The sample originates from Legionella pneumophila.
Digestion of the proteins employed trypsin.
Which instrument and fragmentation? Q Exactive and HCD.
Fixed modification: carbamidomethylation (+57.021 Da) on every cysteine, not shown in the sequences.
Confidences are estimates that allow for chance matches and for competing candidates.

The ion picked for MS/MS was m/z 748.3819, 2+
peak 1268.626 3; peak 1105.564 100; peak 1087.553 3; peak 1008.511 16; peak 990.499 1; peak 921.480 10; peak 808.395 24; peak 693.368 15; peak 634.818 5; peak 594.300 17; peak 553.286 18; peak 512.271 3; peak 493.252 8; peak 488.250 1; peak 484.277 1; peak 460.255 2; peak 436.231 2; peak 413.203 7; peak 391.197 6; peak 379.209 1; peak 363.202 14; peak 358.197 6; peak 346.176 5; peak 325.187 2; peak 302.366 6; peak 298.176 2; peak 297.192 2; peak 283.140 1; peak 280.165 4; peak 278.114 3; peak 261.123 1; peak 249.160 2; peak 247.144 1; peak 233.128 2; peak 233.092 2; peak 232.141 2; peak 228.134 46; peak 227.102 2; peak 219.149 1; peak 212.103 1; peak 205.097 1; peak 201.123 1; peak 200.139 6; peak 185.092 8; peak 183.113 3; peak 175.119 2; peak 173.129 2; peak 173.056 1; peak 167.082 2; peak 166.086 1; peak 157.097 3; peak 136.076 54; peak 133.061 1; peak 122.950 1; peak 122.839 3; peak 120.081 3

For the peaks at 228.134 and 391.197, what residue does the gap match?
The gap amounts to 163.063; the matching residue is tyrosine (Y) at residue mass 163.063.

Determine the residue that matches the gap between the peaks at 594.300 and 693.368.
It works out to 99.068, which fits valine (V) (residue mass 99.068).

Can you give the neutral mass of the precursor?
That works out to 1494.749 Da: (m/z − 1.00728) × 2.

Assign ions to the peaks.
120.08,imm F
136.08,imm Y
157.10,PS-CO internal
167.08,PS-H2O internal
173.13,SI-CO internal
175.12,y1
183.11,SI-H2O internal
185.09,PS internal
200.14,a3
201.12,SI internal
205.10,GF internal
228.13,b3
232.14,y2
233.13,YP-CO internal
261.12,YP internal
280.17,PSI-H2O internal
298.18,PSI internal
363.20,a4
379.21,y3
391.20,b4
413.20,PSID internal
436.23,y4
460.26,a5
488.25,b5
493.25,y5
512.27,PSIDV internal
553.29,y11 2+
594.30,y6
634.82,y12 2+
693.37,y7
808.40,y8
921.48,y9
990.50,y10-H2O
1008.51,y10
1087.55,y11-H2O
1105.56,y11
1268.63,y12

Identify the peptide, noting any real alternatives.
  GGLYPSIDVTGGFGR, probability 99%

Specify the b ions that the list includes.
b3, b4 and b5.

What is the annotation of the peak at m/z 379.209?
Peak m/z 379.209 -> y3: the last 3 residues (FGR), charge 1+.